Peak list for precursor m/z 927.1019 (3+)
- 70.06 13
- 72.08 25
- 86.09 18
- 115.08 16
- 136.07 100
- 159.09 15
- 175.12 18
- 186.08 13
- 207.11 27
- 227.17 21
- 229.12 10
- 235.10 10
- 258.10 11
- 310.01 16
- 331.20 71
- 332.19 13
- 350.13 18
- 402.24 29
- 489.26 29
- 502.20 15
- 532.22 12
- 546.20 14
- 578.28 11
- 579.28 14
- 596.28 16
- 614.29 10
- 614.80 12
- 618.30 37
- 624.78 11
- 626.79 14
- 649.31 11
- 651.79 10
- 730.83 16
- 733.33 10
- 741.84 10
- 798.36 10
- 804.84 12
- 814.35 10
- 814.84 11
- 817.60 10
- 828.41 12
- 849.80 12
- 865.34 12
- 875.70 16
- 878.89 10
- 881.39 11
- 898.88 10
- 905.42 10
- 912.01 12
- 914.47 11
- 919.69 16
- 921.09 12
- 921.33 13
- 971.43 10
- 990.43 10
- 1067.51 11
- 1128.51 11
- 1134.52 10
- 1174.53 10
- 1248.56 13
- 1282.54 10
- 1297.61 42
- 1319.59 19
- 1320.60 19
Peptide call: ASLDDLAHAFNAAYADSDEALESAPSK
Match probability: 0.90
Other contenders: -
Formula: C119H179N31O46; Mass error: +7.8 ppm; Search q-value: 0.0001; Organism: Haloferax mediterranei; Stretches of unproven order: A1-N11, D16-L21, P25-K27
Marked peaks: 136.07 [imm. Y]; 331.20 [y_3+]; 1297.61 [b_13+]; 618.30 [y_6+]; 489.26 [y_5+]; 402.24 [y_4+]; 1320.60 [y_13+ isotope]; 1319.59 [y_13+]; 86.09 [imm. L/I]; 350.13 [internal YAD]; 70.06 [imm. P]; 1248.56 [y_12+]; 921.09 [precursor-H2O+++]; 624.78 [y_12++]; 649.31 [b_13++]; 578.28 [b_11++]; 733.33 [y_14-NH3++]; 651.79 [y_13-NH3++]; 741.84 [y_14++]; 229.12 [internal LD]

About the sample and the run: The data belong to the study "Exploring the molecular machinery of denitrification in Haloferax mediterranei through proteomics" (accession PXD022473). In terms of species, the sample is from Haloferax mediterranei ATCC 33500. Conditions of this sample: strain: R-4 (ATCC 33500); material: membrane fraction (detergent micelles); genotype: wild type; treatment: anaerobic with 50 mM nitrate (denitrifying); time: 6 days anaerobic incubation; medium: 20% salt water with 0.5% yeast extract; extract: Triton X-100 solubilised membrane proteins; method: reversed-phase peptide LC, positive ESI QTOF, Auto MS/MS. Enzymatic digestion was performed using trypsin. Fragmentation type: CID.